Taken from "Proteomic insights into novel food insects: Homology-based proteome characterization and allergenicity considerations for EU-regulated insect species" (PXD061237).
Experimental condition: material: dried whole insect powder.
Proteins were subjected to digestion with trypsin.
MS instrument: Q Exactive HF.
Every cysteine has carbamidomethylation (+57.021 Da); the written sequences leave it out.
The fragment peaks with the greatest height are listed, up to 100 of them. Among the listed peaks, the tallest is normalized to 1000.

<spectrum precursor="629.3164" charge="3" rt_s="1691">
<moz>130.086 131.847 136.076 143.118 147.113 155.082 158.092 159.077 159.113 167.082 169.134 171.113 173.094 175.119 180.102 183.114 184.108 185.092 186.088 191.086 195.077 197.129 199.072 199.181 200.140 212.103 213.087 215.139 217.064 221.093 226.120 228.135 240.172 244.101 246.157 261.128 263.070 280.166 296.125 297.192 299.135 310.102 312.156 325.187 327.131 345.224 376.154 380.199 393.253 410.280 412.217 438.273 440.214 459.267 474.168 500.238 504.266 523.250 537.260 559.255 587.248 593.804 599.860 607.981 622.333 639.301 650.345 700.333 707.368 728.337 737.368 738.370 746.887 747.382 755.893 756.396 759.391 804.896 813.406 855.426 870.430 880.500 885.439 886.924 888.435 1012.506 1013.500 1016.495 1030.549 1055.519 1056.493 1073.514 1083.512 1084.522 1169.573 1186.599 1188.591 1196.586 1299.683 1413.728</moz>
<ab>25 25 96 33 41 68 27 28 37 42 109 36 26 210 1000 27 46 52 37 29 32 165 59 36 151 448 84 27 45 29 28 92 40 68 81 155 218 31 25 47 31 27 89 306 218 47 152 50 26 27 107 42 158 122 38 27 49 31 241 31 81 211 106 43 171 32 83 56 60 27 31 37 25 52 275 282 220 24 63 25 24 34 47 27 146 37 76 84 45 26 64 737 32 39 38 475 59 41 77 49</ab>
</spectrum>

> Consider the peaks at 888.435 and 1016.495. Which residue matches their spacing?
The gap amounts to 128.060; the matching residue is glutamine (Q) at residue mass 128.059.

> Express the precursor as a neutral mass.
Applying (m/z − 1.00728) × 3 yields 1884.927 Da.

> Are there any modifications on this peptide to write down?
Yes. Reportable: oxidation on M2.

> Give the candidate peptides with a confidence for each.
1) IM[+15.9949]DPNIIGQEHYNVAR [confident, 99%]

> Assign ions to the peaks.
Y immonium at 136.076, IG-CO internal at 143.118, y1-NH3 at 158.092, IG internal at 171.113, y1 at 175.119, PN-CO internal at 184.108, DP-CO internal at 185.092, GQ internal at 186.088, b2-CH4SO at 197.129, NI-CO internal at 200.140, PN internal at 212.103, DP internal at 213.087, NI internal at 228.135, y2 at 246.157, b2 at 261.128, M[+15.9949]D internal at 263.070, b3-CH4SO at 312.156, PNI internal at 325.187, DPN internal at 327.131, y3 at 345.224, b3 at 376.154, y6²⁺ at 380.199, PNII internal at 438.273, DPNI internal at 440.214, y4 at 459.267, M[+15.9949]DPN internal at 474.168, y8-NH3²⁺ at 500.238, y13³⁺ at 504.266, b5-CH4SO at 523.250, y9²⁺ at 537.260, a5 at 559.255, b5 at 587.248, y10²⁺ at 593.804, parent-CH4SO³⁺ at 607.981, y5 at 622.333, y11²⁺ at 650.345, b6 at 700.333, y12²⁺ at 707.368, y13-H2O²⁺ at 746.887, y13-NH3²⁺ at 747.382, y13²⁺ at 755.893, y13²⁺ 13C at 756.396, y6 at 759.391, y14-NH3²⁺ at 804.896, y15²⁺ at 886.924, y7 at 888.435, y8 at 1016.495, y9-NH3 at 1056.493, y9 at 1073.514, y10-NH3 at 1169.573, y10 at 1186.599, y11 at 1299.683, y12 at 1413.728